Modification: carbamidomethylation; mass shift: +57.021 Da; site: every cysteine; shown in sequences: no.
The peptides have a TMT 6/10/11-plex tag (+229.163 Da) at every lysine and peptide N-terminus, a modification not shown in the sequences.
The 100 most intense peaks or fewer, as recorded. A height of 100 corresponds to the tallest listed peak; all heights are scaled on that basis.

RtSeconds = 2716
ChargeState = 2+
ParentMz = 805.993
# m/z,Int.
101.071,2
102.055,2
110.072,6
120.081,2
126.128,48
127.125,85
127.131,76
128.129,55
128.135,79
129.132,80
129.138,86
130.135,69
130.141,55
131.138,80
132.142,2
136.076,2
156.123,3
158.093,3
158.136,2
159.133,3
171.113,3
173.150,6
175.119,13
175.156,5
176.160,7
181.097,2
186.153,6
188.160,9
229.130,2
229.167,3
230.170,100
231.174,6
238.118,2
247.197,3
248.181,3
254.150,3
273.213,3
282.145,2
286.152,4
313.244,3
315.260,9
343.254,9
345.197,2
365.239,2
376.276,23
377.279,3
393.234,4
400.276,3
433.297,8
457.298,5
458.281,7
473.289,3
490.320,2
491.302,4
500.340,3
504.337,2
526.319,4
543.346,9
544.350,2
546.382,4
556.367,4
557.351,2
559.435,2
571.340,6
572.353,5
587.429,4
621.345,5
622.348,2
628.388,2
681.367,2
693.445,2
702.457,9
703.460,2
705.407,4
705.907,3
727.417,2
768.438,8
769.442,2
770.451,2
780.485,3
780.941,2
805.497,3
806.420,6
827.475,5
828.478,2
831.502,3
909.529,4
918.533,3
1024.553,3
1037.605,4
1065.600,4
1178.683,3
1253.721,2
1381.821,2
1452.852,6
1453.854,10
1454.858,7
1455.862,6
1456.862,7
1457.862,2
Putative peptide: KDESFLGK
Match probability: 0.99
Calculated monoisotopic mass: 1609.9648 Da
Share of listed intensity explained: 77%
Backbone bonds with an ion: 7 of 7
Protein's organism: Mus musculus
Interpreted peaks: imm. E 102.055, imm. F 120.081, reporter ion 126.128, reporter ion 127.125, reporter ion 127.131, reporter ion 128.129, reporter ion 128.135, reporter ion 129.132, reporter ion 129.138, reporter ion 130.135, reporter ion 130.141, reporter ion 131.138, reporter ion M+1 132.142, tag ion 230.170, tag ion M+1 231.174, y1+ 376.276, y1+ M+1 377.279, y2+ 433.297, y3+ 546.382, a1+ 559.435, b1+ 587.429, y4+ 693.445, b2+ 702.457, b2+ M+1 703.460, y5+ 780.485, b3+ 831.502, y6+ 909.529, b4+ 918.533, y7+ 1024.553, a5+ 1037.605, b5+ 1065.600, b6+ 1178.683

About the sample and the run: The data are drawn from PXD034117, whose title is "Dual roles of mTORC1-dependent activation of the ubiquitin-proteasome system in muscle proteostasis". Sampled organism(s): Mus musculus. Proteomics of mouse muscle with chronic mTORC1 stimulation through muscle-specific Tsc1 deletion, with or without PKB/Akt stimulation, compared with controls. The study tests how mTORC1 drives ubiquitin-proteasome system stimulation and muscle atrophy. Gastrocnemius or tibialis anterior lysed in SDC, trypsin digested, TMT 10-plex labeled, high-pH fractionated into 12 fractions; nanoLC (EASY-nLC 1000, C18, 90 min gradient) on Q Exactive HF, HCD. Experimental condition: material: skeletal muscle. Digestion of the proteins employed trypsin. Instrument for these spectra: Q Exactive HF.